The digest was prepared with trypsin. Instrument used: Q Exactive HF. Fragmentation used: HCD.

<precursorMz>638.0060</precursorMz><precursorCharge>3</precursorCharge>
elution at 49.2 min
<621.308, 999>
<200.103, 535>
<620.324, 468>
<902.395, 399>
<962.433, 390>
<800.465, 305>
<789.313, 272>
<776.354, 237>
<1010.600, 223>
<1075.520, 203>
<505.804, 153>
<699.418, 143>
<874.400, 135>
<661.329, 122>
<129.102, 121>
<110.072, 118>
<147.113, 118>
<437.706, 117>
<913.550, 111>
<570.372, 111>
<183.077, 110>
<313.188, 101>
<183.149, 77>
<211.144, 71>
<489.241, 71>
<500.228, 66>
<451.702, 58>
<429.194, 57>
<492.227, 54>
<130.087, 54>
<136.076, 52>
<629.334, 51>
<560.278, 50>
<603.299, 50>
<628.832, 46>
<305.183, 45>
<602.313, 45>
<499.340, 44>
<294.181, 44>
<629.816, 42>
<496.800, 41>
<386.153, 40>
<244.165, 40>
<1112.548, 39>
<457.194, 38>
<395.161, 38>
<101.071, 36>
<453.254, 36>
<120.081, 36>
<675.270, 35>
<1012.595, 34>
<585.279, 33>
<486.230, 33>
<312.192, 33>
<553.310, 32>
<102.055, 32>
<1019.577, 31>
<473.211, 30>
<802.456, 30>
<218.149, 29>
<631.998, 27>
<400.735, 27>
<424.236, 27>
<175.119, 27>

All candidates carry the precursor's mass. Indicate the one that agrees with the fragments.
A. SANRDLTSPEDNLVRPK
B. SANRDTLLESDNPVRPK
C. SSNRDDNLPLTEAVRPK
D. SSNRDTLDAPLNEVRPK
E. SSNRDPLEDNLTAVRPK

Best fit: C
Ion types: b and y; matched: 3 for A, 3 for B, 16 for C, 3 for D and 4 for E.

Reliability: 90%
Identified fragments: 147.113 y1; 244.165 y2; 499.340 y4; 570.372 y5; 699.418 y6; 800.465 y7; 400.735 y7 2+; 913.550 y8; 1010.600 y9; 505.804 y9 2+; 675.270 b6; 789.313 b7; 395.161 b7 2+; 902.395 b8; 451.702 b8 2+; 500.228 b9 2+; 129.102 y1-H2O; 130.087 y1-NH3; 496.800 y9-H2O 2+; 386.153 b7-H2O 2+; 874.400 a8; 631.998 precursor-H2O 3+; 294.181 int PLT-H2O; 312.192 int PLT; 473.211 int SNRD; 102.055 imm. E